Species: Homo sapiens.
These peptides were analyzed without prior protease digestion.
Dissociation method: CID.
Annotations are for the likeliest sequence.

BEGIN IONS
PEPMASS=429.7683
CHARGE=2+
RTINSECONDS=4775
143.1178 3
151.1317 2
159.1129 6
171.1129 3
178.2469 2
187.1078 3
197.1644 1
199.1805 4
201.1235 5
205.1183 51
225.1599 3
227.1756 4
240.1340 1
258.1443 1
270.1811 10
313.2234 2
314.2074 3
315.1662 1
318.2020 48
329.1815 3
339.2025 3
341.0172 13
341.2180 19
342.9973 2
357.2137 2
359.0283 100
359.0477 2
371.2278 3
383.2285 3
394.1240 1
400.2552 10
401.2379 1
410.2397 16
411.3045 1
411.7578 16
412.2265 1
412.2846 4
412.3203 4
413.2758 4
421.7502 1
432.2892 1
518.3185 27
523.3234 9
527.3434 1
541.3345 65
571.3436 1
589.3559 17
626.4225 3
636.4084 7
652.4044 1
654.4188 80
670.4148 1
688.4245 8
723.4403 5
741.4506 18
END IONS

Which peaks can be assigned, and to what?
{"205.1183": "y2", "318.2020": "y3", "518.3185": "y5", "589.3559": "y6", "688.4245": "y7", "171.1129": "b2", "270.1811": "b3", "341.2180": "b4", "541.3345": "b6", "654.4188": "b7", "741.4506": "b8", "187.1078": "y2-H2O", "413.2758": "y4-H2O", "571.3436": "y6-H2O", "670.4148": "y7-H2O", "410.2397": "b5-H2O", "523.3234": "b6-H2O", "636.4084": "b7-H2O", "723.4403": "b8-H2O", "143.1178": "a2", "313.2234": "a4", "626.4225": "a7", "199.1805": "LI-CO internal", "201.1235": "SL internal", "227.1756": "LI internal", "240.1340": "VAS-H2O internal", "258.1443": "VAS internal", "314.2074": "SLI internal", "371.2278": "LVAS internal", "401.2379": "SLIS internal"}

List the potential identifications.
GLVASLISV [0.99]

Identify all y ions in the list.
y2, y3, y5, y6 and y7.

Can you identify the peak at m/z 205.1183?
Identity of m/z 205.1183: y2 - the last 2 residues (SV), charge 1+.